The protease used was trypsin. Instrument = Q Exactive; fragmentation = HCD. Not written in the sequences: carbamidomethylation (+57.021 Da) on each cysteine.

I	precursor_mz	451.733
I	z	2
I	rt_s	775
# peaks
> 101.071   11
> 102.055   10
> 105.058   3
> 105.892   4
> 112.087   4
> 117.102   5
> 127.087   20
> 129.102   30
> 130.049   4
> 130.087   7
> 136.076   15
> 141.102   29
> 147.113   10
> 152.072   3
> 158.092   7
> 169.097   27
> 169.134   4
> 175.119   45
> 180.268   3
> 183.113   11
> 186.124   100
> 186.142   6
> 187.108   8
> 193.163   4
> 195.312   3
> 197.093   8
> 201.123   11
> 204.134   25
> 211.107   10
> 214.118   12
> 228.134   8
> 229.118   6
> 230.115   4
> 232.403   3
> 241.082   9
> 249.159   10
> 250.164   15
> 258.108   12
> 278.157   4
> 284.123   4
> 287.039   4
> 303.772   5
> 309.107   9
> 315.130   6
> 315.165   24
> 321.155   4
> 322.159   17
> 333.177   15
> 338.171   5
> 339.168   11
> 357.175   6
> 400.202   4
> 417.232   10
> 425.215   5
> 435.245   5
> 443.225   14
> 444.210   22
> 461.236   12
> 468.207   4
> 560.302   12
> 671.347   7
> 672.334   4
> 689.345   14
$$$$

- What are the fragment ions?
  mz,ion
147.113,y1
204.134,y2
333.177,y3
461.236,y4
560.302,y5
689.345,y6
214.118,b2
129.102,y1-H2O
130.087,y1-NH3
187.108,y2-NH3
443.225,y4-H2O
444.210,y4-NH3
197.093,b2-NH3
186.124,a2
315.165,a3
315.130,int QEG
339.168,int EVQ-H2O
357.175,int EVQ
101.071,imm. Q
102.055,imm. E

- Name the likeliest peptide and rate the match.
  NVEVQEGK, 0.99

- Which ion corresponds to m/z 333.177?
  The annotation at m/z 333.177 is y3, which stands for the last 3 residues (EGK), charge 1+.

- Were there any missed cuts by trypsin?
  Missed sites: 0.